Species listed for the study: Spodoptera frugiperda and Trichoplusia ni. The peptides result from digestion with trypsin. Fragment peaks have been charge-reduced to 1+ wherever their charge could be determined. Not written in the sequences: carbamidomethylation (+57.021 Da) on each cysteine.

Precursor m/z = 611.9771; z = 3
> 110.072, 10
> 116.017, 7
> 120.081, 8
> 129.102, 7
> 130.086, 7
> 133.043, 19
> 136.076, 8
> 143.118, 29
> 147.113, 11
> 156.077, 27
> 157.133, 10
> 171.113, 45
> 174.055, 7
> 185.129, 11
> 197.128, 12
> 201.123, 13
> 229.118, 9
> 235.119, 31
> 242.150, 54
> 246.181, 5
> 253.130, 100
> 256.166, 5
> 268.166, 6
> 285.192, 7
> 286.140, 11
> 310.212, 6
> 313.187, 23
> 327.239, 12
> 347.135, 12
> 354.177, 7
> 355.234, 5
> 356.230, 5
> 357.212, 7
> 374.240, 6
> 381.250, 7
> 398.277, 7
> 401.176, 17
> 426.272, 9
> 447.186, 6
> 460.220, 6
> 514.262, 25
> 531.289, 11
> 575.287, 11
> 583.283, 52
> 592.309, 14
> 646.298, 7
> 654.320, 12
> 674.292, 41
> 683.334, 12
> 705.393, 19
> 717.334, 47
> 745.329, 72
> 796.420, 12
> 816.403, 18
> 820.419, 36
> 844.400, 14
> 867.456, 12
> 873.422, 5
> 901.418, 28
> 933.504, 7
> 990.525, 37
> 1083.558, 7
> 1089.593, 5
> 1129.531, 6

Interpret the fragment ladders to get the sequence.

A precursor at m/z 611.9771 with charge 3+ means a neutral mass of 1832.909 Da.

y series, read from the C-terminus, starting from water plus a proton (19.018):
y1 147.113: +128.095 = K
y2 246.181: +99.068 = V
y3 374.240: +128.059 = Q
y(n) 592.309: +218.069 = a gap that could be A + M(+15.99), or M + S
y(n) 705.393: +113.084 = L/I
y(n) 820.419: +115.026 = D
y(n) 933.504: +113.085 = L/I
y(n) 990.525: +57.021 = G
y(n) 1089.593: +99.068 = V
End of the y ladder to MH+: 744.32 = an open gap

b ladder, starting at 1.007 for a proton, read from the N-terminus:
b(n) 401.176: +400.169 = an open gap
b(n) 514.262: +113.086 = L/I
b(n) 674.292: +160.030 = C(+57.02)
b(n) 745.329: +71.037 = A
b(n) 844.400: +99.071 = V
b(n) 901.418: +57.018 = G
b(n) 1129.531: +228.113 = a gap that could be D + L/I, or E + V, or M + P

So far the sequence reads <gap 400.169>LCAVGLDL<gap 218.069>QVK, with masses in place of the unread parts. Leu and Ile weigh the same, so both are written L.

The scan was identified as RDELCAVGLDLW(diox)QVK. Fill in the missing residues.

400.169: RDE, 400.171 by calculation
218.069: W(diox), 218.069 by calculation
Its calculated mass is 1832.909 Da, and the precursor gives 1832.909.

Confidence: 90%
Peak assignments: {"y1-18": 129.102, "y1-17": 130.086, "Imm-C(cam)": 133.043, "y1": 147.113, "y2": 246.181, "internal GLD": 286.140, "y3-18": 356.230, "y3-17": 357.212, "y3": 374.240, "b3": 401.176, "internal DLW(diox)": 447.186, "internal LW(diox)Q": 460.220, "b4": 514.262, "y4-17": 575.287, "y4": 592.309, "a5": 646.298, "b5": 674.292, "y5": 705.393, "a6": 717.334, "b6": 745.329, "a7": 816.403, "y6": 820.419, "b7": 844.400, "a8": 873.422, "b8": 901.418, "y7": 933.504, "y8": 990.525, "y9": 1089.593, "b10": 1129.531}